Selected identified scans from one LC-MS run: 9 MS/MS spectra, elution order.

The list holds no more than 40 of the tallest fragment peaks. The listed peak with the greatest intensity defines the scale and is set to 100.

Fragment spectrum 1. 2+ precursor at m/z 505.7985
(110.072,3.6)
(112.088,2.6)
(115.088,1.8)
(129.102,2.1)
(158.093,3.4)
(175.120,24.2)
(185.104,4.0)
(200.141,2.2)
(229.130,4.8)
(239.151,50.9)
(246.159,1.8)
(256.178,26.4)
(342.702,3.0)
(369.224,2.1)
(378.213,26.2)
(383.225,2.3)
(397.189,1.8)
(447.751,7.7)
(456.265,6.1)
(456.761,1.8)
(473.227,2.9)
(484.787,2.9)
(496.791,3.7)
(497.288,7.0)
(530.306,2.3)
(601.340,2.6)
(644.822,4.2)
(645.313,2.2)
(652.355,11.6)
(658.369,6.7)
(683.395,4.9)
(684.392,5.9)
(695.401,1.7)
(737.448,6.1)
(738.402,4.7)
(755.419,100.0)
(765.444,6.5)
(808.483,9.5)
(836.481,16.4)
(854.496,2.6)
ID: VRPGAGNIAR
Assignment confidence: secure
Bonds covered: 8 of 9
Assignments:
- 112.09: immonium R-NH3
- 158.09: y1-NH3
- 175.12: y1
- 229.13: y2-NH3
- 239.15: b2-NH3
- 246.16: y2
- 256.18: b2
- 378.21: y8 2+
- 383.23: b8 2+
- 447.75: y9-NH3 2+
- 456.27: y9 2+
- 496.79: parent-H2O 2+
- 497.29: parent-NH3 2+
- 530.31: y5
- 601.34: y6
- 652.36: b7
- 658.37: y7
- 737.45: a8
- 738.40: y8-NH3
- 755.42: y8
- 765.44: b8
- 808.48: a9
- 836.48: b9

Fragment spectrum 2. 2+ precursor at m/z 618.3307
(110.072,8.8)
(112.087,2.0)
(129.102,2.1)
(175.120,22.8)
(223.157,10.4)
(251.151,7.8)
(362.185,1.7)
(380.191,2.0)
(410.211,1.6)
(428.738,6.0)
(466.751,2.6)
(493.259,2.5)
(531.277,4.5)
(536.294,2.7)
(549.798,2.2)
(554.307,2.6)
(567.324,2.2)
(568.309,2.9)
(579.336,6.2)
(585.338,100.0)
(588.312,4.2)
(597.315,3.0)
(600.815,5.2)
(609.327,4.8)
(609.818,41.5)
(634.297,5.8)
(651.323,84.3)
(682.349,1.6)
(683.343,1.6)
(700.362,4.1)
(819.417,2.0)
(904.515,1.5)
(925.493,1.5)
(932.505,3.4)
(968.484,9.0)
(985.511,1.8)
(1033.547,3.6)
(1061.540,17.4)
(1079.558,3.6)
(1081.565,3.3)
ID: HIERDPALER
Assignment confidence: secure
Bonds covered: 8 of 9
Assignments:
- 110.07: immonium H
- 112.09: immonium R-NH3
- 175.12: y1
- 223.16: a2
- 251.15: b2
- 362.19: b3-H2O
- 380.19: b3
- 410.21: b7 2+
- 428.74: y7 2+
- 466.75: b8 2+
- 493.26: y8 2+
- 531.28: b9 2+
- 536.29: b4
- 549.80: y9 2+
- 567.32: y5-H2O
- 568.31: y5-NH3
- 585.34: y5
- 609.33: parent-H2O 2+
- 609.82: parent-NH3 2+
- 634.30: b5-NH3
- 651.32: b5
- 682.35: y6-H2O
- 683.34: y6-NH3
- 700.36: y6
- 819.42: b7
- 932.51: b8
- 968.48: y8-NH3
- 985.51: y8
- 1033.55: a9
- 1061.54: b9
- 1081.57: y9-NH3

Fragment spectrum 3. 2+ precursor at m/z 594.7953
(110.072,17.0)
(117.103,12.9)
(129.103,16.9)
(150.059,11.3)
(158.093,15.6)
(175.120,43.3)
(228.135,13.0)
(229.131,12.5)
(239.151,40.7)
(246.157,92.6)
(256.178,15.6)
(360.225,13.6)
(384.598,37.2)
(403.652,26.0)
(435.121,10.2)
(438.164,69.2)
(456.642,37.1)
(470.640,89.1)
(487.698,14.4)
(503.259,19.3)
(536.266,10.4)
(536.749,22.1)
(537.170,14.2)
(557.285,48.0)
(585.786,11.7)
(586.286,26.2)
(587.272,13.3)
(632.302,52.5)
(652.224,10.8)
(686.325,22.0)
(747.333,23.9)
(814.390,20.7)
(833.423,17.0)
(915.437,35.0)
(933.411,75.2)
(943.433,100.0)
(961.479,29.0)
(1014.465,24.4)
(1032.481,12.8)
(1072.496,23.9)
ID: RREDQEEAR
Assignment confidence: secure
Bonds covered: 6 of 8
Assignments:
- 158.09: y1-NH3
- 175.12: y1
- 229.13: y2-NH3
- 246.16: y2
- 557.29: b4
- 585.79: parent-H2O 2+
- 586.29: parent-NH3 2+
- 632.30: y5
- 747.33: y6
- 814.39: b6
- 915.44: a7
- 943.43: b7
- 1014.47: b8
- 1032.48: y8

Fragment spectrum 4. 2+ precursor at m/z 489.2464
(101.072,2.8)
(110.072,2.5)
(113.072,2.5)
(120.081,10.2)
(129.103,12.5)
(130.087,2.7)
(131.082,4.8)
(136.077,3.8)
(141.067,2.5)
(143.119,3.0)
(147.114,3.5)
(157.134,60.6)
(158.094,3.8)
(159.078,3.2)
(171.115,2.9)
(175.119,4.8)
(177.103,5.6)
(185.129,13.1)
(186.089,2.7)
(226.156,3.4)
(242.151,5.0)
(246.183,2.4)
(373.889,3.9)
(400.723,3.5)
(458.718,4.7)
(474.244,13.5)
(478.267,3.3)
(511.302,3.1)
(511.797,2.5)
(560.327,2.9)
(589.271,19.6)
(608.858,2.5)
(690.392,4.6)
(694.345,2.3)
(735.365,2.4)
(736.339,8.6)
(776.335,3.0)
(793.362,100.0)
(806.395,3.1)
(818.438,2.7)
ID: AIGFDNQGR
Assignment confidence: secure
Bonds covered: 5 of 8
Assignments:
- 101.07: immonium Q
- 120.08: immonium F
- 143.12: int IG-CO
- 157.13: a2
- 158.09: y1-NH3
- 171.12: int IG
- 175.12: y1
- 185.13: b2
- 186.09: int QG
- 242.15: b3
- 474.24: y4
- 589.27: y5
- 736.34: y6
- 776.34: y7-NH3
- 793.36: y7

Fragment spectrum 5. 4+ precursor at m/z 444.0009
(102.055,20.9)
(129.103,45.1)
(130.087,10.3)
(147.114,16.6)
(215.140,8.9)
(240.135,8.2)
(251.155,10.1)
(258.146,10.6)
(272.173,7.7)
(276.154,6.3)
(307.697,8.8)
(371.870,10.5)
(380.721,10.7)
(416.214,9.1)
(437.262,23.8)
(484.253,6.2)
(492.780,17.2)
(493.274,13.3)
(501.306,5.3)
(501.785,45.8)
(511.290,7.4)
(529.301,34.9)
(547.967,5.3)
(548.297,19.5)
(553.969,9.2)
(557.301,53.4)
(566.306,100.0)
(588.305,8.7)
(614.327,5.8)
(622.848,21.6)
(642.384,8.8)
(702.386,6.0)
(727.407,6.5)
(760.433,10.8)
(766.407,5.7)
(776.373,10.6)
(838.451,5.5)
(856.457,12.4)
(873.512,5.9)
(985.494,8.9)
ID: IKESALEEIAREKEK
Assignment confidence: secure
Bonds covered: 9 of 14
Assignments:
- 102.06: immonium E
- 129.10: y1-H2O
- 130.09: y1-NH3
- 147.11: y1
- 258.15: y2-H2O
- 276.15: y2
- 380.72: y6 2+
- 416.21: int KESA
- 437.26: y7 2+
- 492.78: y8-H2O 2+
- 493.27: y8-NH3 2+
- 501.31: a5
- 501.79: y8 2+
- 511.29: b5-H2O
- 529.30: b5
- 553.97: y14 3+
- 557.30: y9-H2O 2+
- 566.31: y9 2+
- 614.33: y10-NH3 2+
- 622.85: y10 2+
- 642.38: b6
- 760.43: y6
- 766.41: y13 2+
- 873.51: y7

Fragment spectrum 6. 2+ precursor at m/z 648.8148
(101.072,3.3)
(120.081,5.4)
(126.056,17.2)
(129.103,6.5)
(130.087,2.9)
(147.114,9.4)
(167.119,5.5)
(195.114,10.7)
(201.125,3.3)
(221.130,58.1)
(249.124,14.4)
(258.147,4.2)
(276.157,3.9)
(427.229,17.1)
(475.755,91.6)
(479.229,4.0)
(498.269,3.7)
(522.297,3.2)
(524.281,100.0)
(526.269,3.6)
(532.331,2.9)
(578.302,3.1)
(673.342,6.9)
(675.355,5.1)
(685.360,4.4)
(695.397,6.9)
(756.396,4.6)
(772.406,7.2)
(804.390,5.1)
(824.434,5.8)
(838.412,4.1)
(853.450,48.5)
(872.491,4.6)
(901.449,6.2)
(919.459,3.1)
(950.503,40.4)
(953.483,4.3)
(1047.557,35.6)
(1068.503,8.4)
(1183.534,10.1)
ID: IDDEEYLIMR
Assignment confidence: probable
Bonds covered: 6 of 9
Assignments:
- 201.13: a2
- 532.33: y4
- 695.40: y5
- 824.43: y6
- 953.48: y7
- 1068.50: y8
- 1183.53: y9
Probable co-eluting peptide: TFPPPAYFVEK (2+), giving y1 147.11, b2 249.12, y2 276.16, y4 522.30, y5 685.36, y6 756.40, y7 853.45, y8 950.50, y9 1047.56

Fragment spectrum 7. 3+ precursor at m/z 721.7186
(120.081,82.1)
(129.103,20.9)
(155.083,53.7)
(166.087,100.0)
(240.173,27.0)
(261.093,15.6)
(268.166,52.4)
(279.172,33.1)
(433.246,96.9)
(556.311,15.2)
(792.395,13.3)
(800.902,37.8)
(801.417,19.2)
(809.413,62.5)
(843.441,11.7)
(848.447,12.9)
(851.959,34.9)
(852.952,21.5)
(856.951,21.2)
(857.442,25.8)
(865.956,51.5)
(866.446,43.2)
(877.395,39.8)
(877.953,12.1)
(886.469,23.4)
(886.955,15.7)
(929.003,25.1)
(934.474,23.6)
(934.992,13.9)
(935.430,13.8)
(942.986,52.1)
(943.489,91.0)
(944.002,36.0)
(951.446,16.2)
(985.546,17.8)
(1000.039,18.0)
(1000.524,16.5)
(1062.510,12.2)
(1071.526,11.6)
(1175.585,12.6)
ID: EMVTREMGKLTGGLNLPGLF
Assignment confidence: probable
Bonds covered: 8 of 19
Assignments:
- 120.08: immonium F
- 155.08: int PG
- 166.09: y1
- 261.09: b2
- 268.17: int LPG
- 279.17: y2
- 433.25: y4
- 800.90: b15-NH3 2+
- 809.41: b15 2+
- 856.95: b16-H2O 2+
- 857.44: b16-NH3 2+
- 865.96: b16 2+
- 877.40: b7
- 934.47: b18-NH3 2+
- 942.99: b18 2+
- 943.49: b18 2+ isotope
- 1062.51: b9
- 1175.59: b10

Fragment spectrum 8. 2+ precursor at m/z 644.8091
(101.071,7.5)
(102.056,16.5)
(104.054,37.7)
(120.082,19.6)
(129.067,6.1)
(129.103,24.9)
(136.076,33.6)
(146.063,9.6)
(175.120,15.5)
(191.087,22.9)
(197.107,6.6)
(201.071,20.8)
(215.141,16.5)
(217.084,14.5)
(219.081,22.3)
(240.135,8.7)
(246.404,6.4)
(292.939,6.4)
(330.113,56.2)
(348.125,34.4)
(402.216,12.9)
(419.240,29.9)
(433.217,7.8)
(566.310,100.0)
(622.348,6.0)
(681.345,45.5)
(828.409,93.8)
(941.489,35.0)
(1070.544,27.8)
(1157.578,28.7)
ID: MSEIFDFPFR
Assignment confidence: secure
Bonds covered: 8 of 9
Assignments:
- 102.06: immonium E
- 104.05: immonium M
- 120.08: immonium F
- 175.12: y1
- 191.09: a2
- 201.07: b2-H2O
- 217.08: int SE
- 219.08: b2
- 330.11: b3-H2O
- 348.13: b3
- 402.22: y3-NH3
- 419.24: y3
- 566.31: y4
- 681.35: y5
- 828.41: y6
- 941.49: y7
- 1070.54: y8
- 1157.58: y9

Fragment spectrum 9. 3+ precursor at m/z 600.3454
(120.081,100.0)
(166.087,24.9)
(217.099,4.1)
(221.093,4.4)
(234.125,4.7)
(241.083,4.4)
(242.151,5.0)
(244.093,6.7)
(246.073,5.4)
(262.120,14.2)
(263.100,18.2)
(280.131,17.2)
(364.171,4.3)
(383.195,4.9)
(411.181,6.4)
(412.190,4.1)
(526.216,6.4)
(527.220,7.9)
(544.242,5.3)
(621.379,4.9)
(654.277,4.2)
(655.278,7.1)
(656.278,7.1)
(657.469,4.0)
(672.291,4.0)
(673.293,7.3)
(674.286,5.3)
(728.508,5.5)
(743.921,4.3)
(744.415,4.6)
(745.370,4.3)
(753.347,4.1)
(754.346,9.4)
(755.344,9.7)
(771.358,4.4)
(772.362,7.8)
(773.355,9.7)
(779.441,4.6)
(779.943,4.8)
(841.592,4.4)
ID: AGLANMAEEALAGLKVIK
Assignment confidence: probable
Bonds covered: 6 of 17
Assignments:
- 242.15: b3
- 621.38: y12 2+
- 657.47: y6
- 728.51: y7
- 743.92: y14 2+
- 779.44: y15 2+
- 779.94: y15 2+ isotope
- 841.59: y8

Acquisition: Sample source (organism): Desulfofundulus sp. TPOSR. Sample conditions: strain: TPOSR (DSM 110707); genome: GCF_011393055.1; material: cells; treatment: methanol (20 mM) as electron donor; time: mid-exponential phase. The proteins were cleaved with trypsin. The measurements used Orbitrap Exploris 480 as the mass spectrometer and HCD for fragmentation.